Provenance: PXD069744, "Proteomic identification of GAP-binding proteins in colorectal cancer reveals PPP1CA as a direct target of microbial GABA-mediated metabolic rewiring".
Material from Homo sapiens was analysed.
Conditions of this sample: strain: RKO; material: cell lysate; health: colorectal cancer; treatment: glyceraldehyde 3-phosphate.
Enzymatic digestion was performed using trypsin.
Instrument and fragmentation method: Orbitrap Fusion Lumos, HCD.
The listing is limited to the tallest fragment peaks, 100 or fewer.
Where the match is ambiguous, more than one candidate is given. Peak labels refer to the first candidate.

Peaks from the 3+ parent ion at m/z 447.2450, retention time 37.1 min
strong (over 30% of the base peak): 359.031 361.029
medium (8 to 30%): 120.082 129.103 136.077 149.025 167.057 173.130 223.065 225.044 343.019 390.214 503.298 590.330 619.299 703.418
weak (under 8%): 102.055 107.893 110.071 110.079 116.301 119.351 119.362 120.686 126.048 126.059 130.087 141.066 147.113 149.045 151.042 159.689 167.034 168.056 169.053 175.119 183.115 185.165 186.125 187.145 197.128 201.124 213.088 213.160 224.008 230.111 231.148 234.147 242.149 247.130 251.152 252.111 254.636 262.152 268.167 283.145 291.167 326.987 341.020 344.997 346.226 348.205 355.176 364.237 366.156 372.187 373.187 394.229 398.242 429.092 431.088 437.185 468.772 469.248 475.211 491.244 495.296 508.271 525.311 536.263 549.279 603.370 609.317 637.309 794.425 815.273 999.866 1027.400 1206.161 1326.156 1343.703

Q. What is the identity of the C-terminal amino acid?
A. It is arginine (R).

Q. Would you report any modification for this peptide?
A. No, none.

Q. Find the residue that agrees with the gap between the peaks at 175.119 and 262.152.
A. That is a gap of 87.033, so it matches serine (S) (residue mass 87.032).

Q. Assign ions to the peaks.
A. Imm-H = 110.071, y1 = 175.119, y2 = 262.152, y3-17 = 373.187, y3 = 390.214, y7-17^2 = 394.229, b5 = 437.185, y4 = 503.298, a6 = 508.271, b6 = 536.263, y5 = 590.330, a7 = 609.317, b7-18 = 619.299, b7 = 637.309, y6 = 703.418

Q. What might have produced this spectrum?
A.
#1 AGGHNVTISLQSR | 99%

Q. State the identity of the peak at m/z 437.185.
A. The ion b5 gives the peak at m/z 437.185; it corresponds to the first 5 residues (AGGHN), charge 1+.

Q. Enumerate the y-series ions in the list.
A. y1, y2, y3, y4, y5 and y6.